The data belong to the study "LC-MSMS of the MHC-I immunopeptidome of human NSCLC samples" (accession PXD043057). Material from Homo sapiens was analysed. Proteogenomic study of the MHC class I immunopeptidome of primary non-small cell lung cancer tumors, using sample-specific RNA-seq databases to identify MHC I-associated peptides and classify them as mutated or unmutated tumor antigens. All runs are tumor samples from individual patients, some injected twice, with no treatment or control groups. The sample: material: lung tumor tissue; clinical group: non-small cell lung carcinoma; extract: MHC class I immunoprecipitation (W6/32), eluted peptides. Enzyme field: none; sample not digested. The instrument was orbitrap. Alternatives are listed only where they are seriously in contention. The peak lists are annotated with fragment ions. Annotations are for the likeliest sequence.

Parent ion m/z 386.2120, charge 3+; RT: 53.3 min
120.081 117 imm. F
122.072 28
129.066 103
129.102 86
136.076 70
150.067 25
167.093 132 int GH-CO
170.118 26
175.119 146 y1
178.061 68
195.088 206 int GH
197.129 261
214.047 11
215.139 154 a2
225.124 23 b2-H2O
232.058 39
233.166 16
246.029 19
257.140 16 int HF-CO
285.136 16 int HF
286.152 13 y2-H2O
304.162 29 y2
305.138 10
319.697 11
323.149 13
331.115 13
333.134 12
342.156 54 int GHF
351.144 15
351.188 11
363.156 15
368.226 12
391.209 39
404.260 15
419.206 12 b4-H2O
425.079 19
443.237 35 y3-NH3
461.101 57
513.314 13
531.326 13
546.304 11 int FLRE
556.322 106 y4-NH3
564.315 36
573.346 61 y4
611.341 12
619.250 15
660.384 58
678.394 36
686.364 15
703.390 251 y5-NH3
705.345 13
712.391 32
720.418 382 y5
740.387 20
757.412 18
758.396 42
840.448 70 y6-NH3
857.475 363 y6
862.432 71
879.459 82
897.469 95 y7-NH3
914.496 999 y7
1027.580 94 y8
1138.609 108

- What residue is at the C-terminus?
  Arginine (R)

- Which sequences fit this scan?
  1. EIGHFLRER 0.99

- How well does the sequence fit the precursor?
  Since the calculated m/z is 386.2122, the error works out to -0.6 ppm.

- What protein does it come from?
  Nucleosome assembly protein 1-like 1 (NAP1L1, P55209), residues 325 to 333.

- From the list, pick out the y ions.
  y1, y2, y4, y5, y6, y7 and y8.